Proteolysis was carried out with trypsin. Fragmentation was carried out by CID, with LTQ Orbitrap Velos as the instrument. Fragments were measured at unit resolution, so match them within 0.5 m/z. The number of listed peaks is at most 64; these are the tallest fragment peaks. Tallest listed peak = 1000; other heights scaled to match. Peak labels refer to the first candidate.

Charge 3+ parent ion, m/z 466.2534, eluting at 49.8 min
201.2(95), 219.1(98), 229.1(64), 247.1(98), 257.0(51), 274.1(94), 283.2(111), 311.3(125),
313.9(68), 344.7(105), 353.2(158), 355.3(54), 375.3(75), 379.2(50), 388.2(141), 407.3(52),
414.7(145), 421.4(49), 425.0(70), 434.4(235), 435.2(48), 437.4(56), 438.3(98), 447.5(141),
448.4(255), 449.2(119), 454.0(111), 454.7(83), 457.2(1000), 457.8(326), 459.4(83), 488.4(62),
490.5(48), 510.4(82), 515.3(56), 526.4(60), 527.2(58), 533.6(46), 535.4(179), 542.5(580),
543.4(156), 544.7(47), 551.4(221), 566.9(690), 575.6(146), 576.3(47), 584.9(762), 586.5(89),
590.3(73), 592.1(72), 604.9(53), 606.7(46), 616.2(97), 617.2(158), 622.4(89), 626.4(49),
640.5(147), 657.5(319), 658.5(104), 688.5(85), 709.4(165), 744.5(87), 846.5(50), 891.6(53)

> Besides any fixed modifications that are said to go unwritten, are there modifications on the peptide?
No modifications to list.

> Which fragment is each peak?
  201.2 y2-NH3
  219.1 a2
  229.1 b2-H2O
  247.1 b2
  344.7 b6 2+
  355.3 y7 2+
  379.2 b7-H2O 2+
  388.2 y4
  414.7 b8-H2O 2+
  488.4 b4
  551.4 y5
  566.9 y11-H2O 2+
  590.3 b11 2+
  622.4 y6
  688.5 b6
  709.4 y7
  846.5 b8

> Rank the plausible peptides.
VFLQEASAYGLAK
Match confidence: near certain, 99%

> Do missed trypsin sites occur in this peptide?
Count: 0.

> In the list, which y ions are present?
y4, y5, y6 and y7.